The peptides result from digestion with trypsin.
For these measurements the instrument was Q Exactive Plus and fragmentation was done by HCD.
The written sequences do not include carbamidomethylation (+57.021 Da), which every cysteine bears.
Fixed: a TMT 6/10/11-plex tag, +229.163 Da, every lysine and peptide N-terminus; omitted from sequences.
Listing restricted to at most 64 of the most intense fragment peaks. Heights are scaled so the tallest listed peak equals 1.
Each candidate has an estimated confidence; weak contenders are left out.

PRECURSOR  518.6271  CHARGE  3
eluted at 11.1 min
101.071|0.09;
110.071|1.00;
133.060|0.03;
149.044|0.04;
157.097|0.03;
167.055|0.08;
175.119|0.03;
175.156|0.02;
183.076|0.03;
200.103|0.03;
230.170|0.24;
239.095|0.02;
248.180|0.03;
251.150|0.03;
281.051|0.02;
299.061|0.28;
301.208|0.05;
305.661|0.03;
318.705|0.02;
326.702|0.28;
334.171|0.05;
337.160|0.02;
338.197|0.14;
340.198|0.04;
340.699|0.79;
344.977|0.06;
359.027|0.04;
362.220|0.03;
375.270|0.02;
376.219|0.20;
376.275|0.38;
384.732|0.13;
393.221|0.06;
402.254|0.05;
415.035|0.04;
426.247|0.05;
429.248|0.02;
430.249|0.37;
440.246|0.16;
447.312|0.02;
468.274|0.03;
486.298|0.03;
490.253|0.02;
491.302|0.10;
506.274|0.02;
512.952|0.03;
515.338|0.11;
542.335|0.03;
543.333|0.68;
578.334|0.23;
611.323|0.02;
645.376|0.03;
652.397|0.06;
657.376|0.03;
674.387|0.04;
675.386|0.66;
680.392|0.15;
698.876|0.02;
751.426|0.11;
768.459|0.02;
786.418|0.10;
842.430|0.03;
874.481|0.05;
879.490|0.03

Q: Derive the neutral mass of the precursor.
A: 1552.859 Da, the result of (m/z minus 1.00728) times 3.

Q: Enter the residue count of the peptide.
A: The peptide has 10 residues.

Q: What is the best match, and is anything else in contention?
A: AEIHAQPSDK, 0.99

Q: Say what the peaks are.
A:
imm H: 110.071
b(4)++: 340.699
b(3)+: 543.333
y(4)+: 675.386
y(1)+: 376.275
b(2)+: 430.249
whole tag: 230.170
y(3)+: 578.334
b(5)++: 376.219
b(6)++: 440.246
b(4)+: 680.392
y(4)++: 338.197
b(5)+: 751.426
a(3)+: 515.338
y(2)+: 491.302
y(5)-NH3+: 786.418
imm Q: 101.071
a(4)+: 652.397
y(5)-H2O++: 393.221
a(2)+: 402.254
y(6)+: 874.481
b(1)+: 301.208
int AQ: 200.103
p-NH3+++: 512.952
y(4)-H2O+: 657.376
int IH: 251.150
b(6)+: 879.490
y(7)++: 506.274
int HAQ: 337.160